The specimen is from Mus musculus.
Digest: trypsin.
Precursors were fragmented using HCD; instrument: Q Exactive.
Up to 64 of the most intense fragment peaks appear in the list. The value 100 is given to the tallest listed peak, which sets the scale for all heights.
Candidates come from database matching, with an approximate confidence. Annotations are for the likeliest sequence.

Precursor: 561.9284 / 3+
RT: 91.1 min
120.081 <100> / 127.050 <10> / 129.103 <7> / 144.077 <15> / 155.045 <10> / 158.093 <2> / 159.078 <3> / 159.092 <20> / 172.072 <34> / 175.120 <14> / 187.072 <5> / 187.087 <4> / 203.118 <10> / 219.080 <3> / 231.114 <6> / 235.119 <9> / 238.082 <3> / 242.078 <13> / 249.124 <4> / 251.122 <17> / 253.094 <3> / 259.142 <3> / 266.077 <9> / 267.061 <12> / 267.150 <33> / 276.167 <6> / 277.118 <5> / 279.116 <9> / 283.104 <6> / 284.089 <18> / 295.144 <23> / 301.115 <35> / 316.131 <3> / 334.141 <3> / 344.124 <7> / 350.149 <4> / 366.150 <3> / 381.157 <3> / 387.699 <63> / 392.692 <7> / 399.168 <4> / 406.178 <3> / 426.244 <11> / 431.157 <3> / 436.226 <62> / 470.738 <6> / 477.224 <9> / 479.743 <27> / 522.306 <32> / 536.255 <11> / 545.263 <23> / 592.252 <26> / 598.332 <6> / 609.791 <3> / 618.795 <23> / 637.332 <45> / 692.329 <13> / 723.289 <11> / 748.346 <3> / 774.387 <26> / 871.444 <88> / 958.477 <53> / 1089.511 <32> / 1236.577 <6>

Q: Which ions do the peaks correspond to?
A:
F immonium: 120.081
y7: 871.444
y6++: 387.699
y7++: 436.226
y8: 958.477
y5: 637.332
b3: 301.115
b2: 172.072
FF-CO internal: 267.150
y9: 1089.511
y4: 522.306
y8++: 479.743
y6: 774.387
FF internal: 295.144
y10++: 618.795
y9++: 545.263
b3-NH3: 284.089
FM-CO internal: 251.122
a2: 144.077
y1: 175.120
y11++: 692.329
y9-H2O++: 536.255
b2-NH3: 155.045
PH internal: 235.119
FM internal: 279.116
y2: 276.167
y8-H2O++: 470.738
b3-H2O: 283.104
y10: 1236.577
EF internal: 277.118
GE internal: 187.072
EF-CO internal: 249.124
PHD internal: 350.149
y12-NH3++: 748.346
MSP internal: 316.131
b4-NH3: 431.157
GEF internal: 334.141
y10-H2O++: 609.791
MS internal: 219.080
y2-NH3: 259.142
FMS internal: 366.150
GE-CO internal: 159.078
HD internal: 253.094
y1-NH3: 158.093

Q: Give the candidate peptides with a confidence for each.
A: NGEFFMSPHDFVTR
Confidence: 99%

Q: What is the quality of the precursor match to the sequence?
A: The deviation from the calculated m/z of 561.9243 is +7.3 ppm.

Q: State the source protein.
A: Electrogenic aspartate/glutamate antiporter SLC25A13, mitochondrial (Slc25a13, Q9QXX4), residues 30 to 43.